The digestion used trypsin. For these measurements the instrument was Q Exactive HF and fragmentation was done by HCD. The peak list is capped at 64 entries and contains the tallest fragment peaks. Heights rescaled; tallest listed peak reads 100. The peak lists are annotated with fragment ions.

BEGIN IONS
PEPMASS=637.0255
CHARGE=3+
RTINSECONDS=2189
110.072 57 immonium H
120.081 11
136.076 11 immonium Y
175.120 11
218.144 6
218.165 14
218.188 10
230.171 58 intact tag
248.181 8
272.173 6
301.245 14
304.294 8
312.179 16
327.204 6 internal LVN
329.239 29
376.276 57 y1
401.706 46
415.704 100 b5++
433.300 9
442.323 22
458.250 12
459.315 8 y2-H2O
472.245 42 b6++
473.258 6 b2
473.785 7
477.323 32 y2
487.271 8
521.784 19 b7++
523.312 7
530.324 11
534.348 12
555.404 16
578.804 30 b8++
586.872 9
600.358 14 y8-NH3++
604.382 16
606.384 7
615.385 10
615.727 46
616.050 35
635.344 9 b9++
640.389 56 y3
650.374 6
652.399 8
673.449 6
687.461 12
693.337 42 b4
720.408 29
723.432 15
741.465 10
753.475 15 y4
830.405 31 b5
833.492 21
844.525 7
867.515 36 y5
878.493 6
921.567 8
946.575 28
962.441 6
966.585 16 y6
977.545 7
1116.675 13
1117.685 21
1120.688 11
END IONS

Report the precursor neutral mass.
Subtract 1.00728 from the m/z and multiply the result by 3: 1908.055 Da.

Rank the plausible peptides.
(+229.16)-DQYGHLVNIYTK(+229.16) (near certain, 99%)
Further peaks fit a co-eluting peptide: (+229.16)-VLLGETGK(+229.16) (2+, m/z 637.91): 433.300 is y2; 442.323 is b2; 534.348 is y3; 720.408 is y5; 833.492 is y6; 946.575 is y7